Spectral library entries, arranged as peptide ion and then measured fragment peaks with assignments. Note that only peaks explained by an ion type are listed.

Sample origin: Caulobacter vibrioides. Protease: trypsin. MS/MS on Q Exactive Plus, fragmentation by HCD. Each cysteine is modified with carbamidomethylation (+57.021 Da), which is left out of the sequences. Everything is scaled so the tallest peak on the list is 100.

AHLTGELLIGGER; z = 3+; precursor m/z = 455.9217
110.072(17)(imm. H)  158.093(5)(y1-17)  175.119(32)(y1)  199.180(21)(int. LL-28)  209.103(24)(b2)
227.175(7)(int. LL)  322.185(19)(b3)  341.218(5)(int. LIGG)  361.185(5)(y3)  401.176(6)(y4-17)
418.204(100)(y4)  480.254(5)(b5)  531.289(65)(y5)  609.299(36)(b6)  644.372(6)(y6)
722.382(41)(b7)  835.465(14)(b8)
Estimated confidence: 0.99

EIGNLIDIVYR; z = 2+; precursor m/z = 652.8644
172.072(22)(int. GN)  175.119(25)(y1)  215.139(100)(a2)  225.123(21)(b2-18)  243.135(8)(b2)
285.156(11)(int. IGN)  338.181(9)(y2)  396.188(22)(b4-18)  397.173(7)(b4-17)  437.250(13)(y3)
509.273(28)(b5-18)  550.341(42)(y4)  665.362(85)(y5)  778.441(75)(y6)  891.528(12)(y7)
1005.566(11)(y8)  1062.593(75)(y9)
Estimated confidence: 0.99

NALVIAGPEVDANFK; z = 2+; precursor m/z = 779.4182
120.081(9)(imm. F)  129.102(4)(y1-18)  147.113(2)(y1)  158.092(12)(a2)  185.128(2)(int. AL)
185.164(8)(int. LV-28)  186.087(33)(b2)  213.159(9)(int. LV)  227.102(2)(int. PE)  271.176(23)(a3)
281.161(4)(b3-18)  282.145(6)(b3-17)  284.124(4)(int. GPE)  284.196(4)(int. ALV)  294.181(4)(y2)
299.171(100)(b3)  301.113(1)(int. DAN)  326.170(2)(int. PEV)  370.245(3)(a4)  381.215(1)(b4-17)
398.239(34)(b4)  408.224(10)(y3)  441.196(1)(int. PEVD)  460.229(1)(y8^2)  479.262(16)(y4)
511.323(4)(b5)  512.235(2)(int. PEVDA)  565.331(2)(b6-17)  594.284(12)(y5)  693.352(5)(y6)
919.450(20)(y8)  959.450(4)(y9-17)  976.471(40)(y9)  1047.508(35)(y10)  1160.592(34)(y11)
1259.665(16)(y12)
Estimated confidence: 0.99

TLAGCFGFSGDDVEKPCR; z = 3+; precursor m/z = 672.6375
175.119(5)(y1)  187.144(100)(a2)  215.139(44)(b2)  218.059(6)(int. GC)  289.096(16)(int. AGC)
432.201(42)(y3)  452.224(4)(y7^2)  560.295(17)(y4)  581.764(8)(y10^2)  683.804(15)(y12^2)
684.309(19)(y12^2 M+1)  689.338(8)(y5)  757.339(12)(y13^2)  865.870(8)(y15^2)  901.382(13)(y16^2)
903.434(5)(y7)  1075.483(7)(y9)  1162.519(20)(y10)  1366.624(15)(y12)
Estimated confidence: 0.99